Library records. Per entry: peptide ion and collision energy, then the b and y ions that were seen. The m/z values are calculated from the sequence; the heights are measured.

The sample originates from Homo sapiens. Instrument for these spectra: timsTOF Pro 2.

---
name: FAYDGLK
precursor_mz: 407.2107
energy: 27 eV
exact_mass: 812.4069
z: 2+
MZ: [666.35,595.31,317.22,260.20,432.25]
abundance: [999,603,276,235,203]
assignment: ["y6","y5","y3","y2","y4"]

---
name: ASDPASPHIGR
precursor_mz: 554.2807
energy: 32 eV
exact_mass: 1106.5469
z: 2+
MZ: [579.34,737.41,834.46,482.28,666.37,763.34]
abundance: [999,741,651,618,494,101]
assignment: ["y5","y7","y8","y4","y6","b8"]

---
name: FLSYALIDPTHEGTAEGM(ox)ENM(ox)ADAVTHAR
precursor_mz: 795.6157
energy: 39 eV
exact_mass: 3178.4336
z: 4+
MZ: [717.81,1096.99,987.47,348.19,582.29,383.21,261.16,769.40,484.26,1128.98,1243.04,654.37,1186.50,773.38,551.26]
abundance: [999,828,810,693,684,675,666,657,621,612,549,540,522,477,423]
assignment: ["y13²⁺","b20²⁺","y9","b3","b5","y3","b2","y7","y4","y21²⁺","y23²⁺","y6","y22²⁺","b14²⁺","y10²⁺"]

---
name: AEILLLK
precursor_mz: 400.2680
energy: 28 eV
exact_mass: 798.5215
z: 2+
MZ: [599.45,314.17,373.28,260.20,728.49,486.36]
abundance: [999,766,757,718,679,495]
assignment: ["y5","b3","y3","y2","y6","y4"]

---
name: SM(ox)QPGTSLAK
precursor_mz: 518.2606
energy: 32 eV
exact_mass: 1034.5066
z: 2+
MZ: [673.39,418.27,235.07,801.45,576.34,889.41,363.13,517.21]
abundance: [999,843,532,506,493,454,279,279]
assignment: ["y7","y4","b2","y8","y6","b9","b3","b5"]

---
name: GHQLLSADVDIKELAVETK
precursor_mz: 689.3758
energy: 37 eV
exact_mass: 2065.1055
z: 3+
MZ: [515.81,917.53,636.35,476.27,459.27,936.52,1030.61,715.89,323.15,573.32,436.23,377.20,660.39,789.44,921.48,622.86,639.35,703.87,872.49,248.16,760.41,547.31,549.31,822.41,1036.51,815.95,1149.59,707.38,1244.71,1145.64,759.41,1359.74]
abundance: [999,935,907,861,843,798,798,779,752,733,724,706,706,697,678,651,632,623,623,596,559,541,532,504,495,458,431,394,367,302,275,220]
assignment: ["y9²⁺","y8","b6","y4","y8²⁺","y17²⁺","y9","y13²⁺","b3","y10²⁺","b4","y3","y6","y7","b9","y11²⁺","b12²⁺","b13²⁺","y16²⁺","y2","b14²⁺","y5","b5","b8","b10","y15²⁺","b11","b7","y11","y10","y14²⁺","y12"]

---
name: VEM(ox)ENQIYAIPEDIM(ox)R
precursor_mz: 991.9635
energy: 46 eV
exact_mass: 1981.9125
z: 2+
MZ: [1123.55,776.36,960.48,376.15,860.38,1023.45,889.44,550.27,435.24,747.30,1094.48,679.31,619.24,1207.57,1236.63]
abundance: [999,918,861,723,634,495,487,471,455,455,366,357,300,219,211]
assignment: ["y9","y6","y8","b3","b7","b8","y7","y4","y3","b6","b9","y5","b5","b10","y10"]

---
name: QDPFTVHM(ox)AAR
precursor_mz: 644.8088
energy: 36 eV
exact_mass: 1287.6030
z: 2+
MZ: [601.29,801.40,464.23,700.36,341.15,948.47,1045.52,589.26]
abundance: [999,792,675,666,369,342,342,306]
assignment: ["y5","y7","y4","y6","b3","y8","y9","b5"]

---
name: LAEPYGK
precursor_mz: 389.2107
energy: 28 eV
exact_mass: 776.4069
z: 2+
MZ: [664.33,464.25,367.20,204.13,593.29]
abundance: [999,945,586,562,371]
assignment: ["y6","y4","y3","y2","y5"]

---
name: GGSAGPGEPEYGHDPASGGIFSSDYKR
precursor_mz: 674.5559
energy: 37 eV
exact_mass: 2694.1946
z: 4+
MZ: [466.28,291.16,608.80,704.79,902.44,581.30,755.37,1216.60,668.34,613.26,692.85,330.14,1384.69,1106.50,1287.63,1041.98,818.89]
abundance: [999,972,830,705,669,642,580,571,562,544,508,437,437,294,294,178,98]
assignment: ["y3","y4²⁺","y11²⁺","b15²⁺","y7","y4","y6","y11","y5","b8","y13²⁺","b5","y13","y20²⁺","y12","y19²⁺","y15²⁺"]

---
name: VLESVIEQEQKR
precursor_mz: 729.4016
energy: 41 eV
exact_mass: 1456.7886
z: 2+
MZ: [930.50,1029.57,1116.60,817.42,688.37,431.27,770.43,1245.64]
abundance: [999,878,867,801,724,626,472,340]
assignment: ["y7","y8","y9","y6","y5","y3","b7","y10"]

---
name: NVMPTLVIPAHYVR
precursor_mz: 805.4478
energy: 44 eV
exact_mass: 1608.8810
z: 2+
MZ: [755.41,742.40,855.48,442.21,656.34,1265.74,345.16,574.31,645.35,954.55,1168.68,437.25,1067.64,1396.78]
abundance: [999,684,516,440,369,364,348,331,277,255,255,190,60,49]
assignment: ["b7","y6","y7","b4","b6","y11","b3","y4","y5","y8","y10","y3","y9","y12"]

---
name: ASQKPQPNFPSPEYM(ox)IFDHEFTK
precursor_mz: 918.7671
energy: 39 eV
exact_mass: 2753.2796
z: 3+
MZ: [776.36,998.51,1116.01,499.76,640.34,1408.69,878.90,415.23,1180.54,1254.07,1009.45,786.38,1170.54,1057.98,640.33,704.85,786.86,1183.55,851.44,1182.59,395.23,1036.51,1659.74,923.43,1047.49,1346.61]
abundance: [999,804,603,547,509,502,490,427,408,402,377,371,371,364,358,320,308,302,283,251,239,239,239,201,195,113]
assignment: ["y6","b9","b19²⁺","b9²⁺","b6","b13","y14²⁺","b4","b20²⁺","b21²⁺","y16²⁺","b14²⁺","y19²⁺","y17²⁺","b12²⁺","b13²⁺","y12²⁺","y9","b8","b11","y3","y8","y13","y7","b18²⁺","y10"]